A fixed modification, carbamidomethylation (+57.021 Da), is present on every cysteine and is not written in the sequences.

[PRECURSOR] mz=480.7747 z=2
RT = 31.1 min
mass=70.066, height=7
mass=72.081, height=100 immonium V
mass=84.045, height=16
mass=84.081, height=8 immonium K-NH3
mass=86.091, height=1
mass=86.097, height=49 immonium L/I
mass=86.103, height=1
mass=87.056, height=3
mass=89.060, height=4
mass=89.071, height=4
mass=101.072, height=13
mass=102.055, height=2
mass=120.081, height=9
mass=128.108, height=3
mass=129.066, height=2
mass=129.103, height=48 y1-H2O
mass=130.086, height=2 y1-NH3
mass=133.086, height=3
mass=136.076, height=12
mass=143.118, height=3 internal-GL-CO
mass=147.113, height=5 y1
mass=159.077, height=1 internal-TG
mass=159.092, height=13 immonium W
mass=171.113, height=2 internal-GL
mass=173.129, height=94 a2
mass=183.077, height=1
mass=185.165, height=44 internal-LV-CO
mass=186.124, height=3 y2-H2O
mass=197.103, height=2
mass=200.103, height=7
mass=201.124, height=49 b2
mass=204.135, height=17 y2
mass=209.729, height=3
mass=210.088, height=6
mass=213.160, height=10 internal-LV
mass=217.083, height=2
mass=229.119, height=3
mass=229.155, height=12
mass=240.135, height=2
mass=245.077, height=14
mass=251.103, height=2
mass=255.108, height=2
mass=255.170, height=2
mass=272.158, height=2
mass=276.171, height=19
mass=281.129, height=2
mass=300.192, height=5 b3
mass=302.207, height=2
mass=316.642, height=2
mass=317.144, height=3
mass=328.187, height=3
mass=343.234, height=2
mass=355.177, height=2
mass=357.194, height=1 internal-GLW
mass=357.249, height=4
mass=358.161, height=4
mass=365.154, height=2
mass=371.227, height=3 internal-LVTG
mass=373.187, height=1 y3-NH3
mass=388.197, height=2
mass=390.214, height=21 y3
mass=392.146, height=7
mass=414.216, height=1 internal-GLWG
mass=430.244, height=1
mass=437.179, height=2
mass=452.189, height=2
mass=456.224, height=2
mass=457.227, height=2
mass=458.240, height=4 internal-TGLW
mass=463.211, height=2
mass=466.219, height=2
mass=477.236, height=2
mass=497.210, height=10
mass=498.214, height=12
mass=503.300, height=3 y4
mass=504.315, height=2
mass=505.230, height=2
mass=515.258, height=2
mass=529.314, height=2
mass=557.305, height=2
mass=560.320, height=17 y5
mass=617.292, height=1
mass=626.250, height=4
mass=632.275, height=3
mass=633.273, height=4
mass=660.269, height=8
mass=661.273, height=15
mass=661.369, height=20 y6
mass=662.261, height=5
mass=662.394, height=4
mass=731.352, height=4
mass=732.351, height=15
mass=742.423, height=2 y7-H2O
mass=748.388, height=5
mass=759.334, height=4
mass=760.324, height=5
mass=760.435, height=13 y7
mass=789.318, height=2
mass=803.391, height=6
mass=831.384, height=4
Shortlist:
1. SLVTGLWGK	0.90
PTMs: none
Calculated mass: 959.5440 Da
Error: -9.5 ppm
Explained intensity: 62%
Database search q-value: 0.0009
Precursor neutral mass: 959.535 Da

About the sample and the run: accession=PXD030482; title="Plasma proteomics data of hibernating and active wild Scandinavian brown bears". The material is from Ursus arctos arctos. Recorded for this sample: material: blood plasma (EDTA); extract: 50K MWCO filter permeate. Protease for the digest: trypsin. Tandem mass spectra were obtained on Q Exactive HF by means of HCD fragmentation.